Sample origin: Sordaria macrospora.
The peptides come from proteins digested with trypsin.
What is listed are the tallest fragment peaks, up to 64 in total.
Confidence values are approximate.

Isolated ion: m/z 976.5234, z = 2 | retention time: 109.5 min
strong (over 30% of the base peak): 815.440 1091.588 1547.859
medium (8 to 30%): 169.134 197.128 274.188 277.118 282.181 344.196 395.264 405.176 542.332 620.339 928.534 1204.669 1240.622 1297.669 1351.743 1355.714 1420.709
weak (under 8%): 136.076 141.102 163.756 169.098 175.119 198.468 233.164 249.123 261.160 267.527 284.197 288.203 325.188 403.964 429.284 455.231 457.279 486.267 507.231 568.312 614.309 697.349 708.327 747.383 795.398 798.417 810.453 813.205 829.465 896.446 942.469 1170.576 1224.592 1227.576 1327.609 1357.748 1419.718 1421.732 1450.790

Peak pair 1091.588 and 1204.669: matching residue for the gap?
Delta = 113.081; match: leucine or isoleucine (L/I) (residue mass 113.084).

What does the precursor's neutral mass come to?
1951.032 Da, the result of (m/z minus 1.00728) times 2.

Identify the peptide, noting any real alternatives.
FEQPVFIYIPPFGELR, 99%

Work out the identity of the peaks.
136.076: imm(Y)
169.134: int PV-CO
175.119: y1
197.128: int PV
233.164: int FI-CO
249.123: a2
261.160: int FI
277.118: b2
288.203: y2
325.188: int QPV
344.196: int PVF
405.176: b3
457.279: int PVFI
620.339: int PVFIY
798.417: y7-NH3
815.440: y7
829.465: y14-H2O^2
1091.588: y9
1204.669: y10
1351.743: y11
1547.859: y13

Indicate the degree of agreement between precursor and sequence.
We calculate m/z 976.5195, so the error is +4.0 ppm.